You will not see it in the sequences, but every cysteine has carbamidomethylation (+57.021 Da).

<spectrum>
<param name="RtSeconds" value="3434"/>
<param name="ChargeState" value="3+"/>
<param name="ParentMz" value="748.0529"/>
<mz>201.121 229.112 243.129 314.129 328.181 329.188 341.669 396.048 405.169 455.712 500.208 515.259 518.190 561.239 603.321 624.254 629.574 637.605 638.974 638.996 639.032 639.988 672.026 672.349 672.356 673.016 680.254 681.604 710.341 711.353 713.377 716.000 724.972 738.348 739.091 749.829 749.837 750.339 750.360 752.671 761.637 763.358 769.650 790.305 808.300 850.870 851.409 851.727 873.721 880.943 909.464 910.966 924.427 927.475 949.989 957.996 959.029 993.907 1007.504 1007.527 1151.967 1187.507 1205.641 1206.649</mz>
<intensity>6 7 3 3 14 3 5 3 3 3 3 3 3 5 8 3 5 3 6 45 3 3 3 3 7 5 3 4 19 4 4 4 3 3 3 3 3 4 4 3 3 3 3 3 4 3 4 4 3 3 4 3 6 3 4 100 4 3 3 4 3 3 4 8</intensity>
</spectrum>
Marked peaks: 1007.527: y8 | 1205.641: y10 | 603.321: y10++ | 880.943: y15++ | 909.464: y16++ | 957.996: y17++ | 638.996: y17+++ | 229.112: b2 | 328.181: b3 | 924.427: b9 | 201.121: a2
Possible sequences:
1. DLVPGNEQAIPTDIIEDFKK (90%)
Theoretical neutral mass: 2241.1529 Da
Bonds covered: 7 of 19
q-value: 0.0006
Neutral mass: 2241.137 Da

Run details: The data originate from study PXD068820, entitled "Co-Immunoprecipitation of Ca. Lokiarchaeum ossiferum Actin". The sample under study is from Candidatus Lokiarchaeum ossiferum. Peptides were generated by digestion with trypsin. Instrument used: timsTOF HT.